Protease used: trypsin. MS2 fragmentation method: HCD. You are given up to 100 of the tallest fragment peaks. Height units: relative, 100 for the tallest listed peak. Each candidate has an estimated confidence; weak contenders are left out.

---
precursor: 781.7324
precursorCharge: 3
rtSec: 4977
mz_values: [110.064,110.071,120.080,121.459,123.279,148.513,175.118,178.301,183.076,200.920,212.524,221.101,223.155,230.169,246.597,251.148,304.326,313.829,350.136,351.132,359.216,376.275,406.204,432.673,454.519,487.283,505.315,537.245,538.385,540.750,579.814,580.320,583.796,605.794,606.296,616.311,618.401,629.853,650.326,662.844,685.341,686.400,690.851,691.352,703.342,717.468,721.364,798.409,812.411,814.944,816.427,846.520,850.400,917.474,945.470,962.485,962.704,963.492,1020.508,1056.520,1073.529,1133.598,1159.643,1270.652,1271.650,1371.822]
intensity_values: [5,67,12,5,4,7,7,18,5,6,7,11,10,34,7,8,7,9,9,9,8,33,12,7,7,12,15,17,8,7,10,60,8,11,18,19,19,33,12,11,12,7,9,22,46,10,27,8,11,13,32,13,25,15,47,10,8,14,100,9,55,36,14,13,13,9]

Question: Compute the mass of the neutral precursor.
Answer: The value is 2342.175 Da, the product of (m/z − 1.00728) and 3.

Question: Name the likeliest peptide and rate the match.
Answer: (+229.16)-EGAESLEQHLGLEALMSSGR [high]

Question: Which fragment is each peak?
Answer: 110.071 Imm-H; 175.118 y1; 223.155 internal-HL-CO; 230.169 tag ion; 251.148 internal-HL; 359.216 b1; 406.204 y4; 537.245 y5; 605.794 b9^2; 616.311 b4; 650.326 y6; 685.341 b5-H2O; 690.851 b11^2; 691.352 y13-NH3^2; 703.342 b5; 721.364 y7; 798.409 b6-H2O; 812.411 y15-NH3^2; 816.427 b6; 850.400 y8; 917.474 a7; 945.470 b7; 963.492 y9; 1020.508 y10; 1056.520 b18^2; 1073.529 b8; 1133.598 y11; 1270.652 y12; 1271.650 y12 iso1

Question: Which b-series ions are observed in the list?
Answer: b1, b4, b5, b6, b7, b8, b9, b11 and b18.

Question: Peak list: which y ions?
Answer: y1, y4, y5, y6, y7, y8, y9, y10, y11 and y12.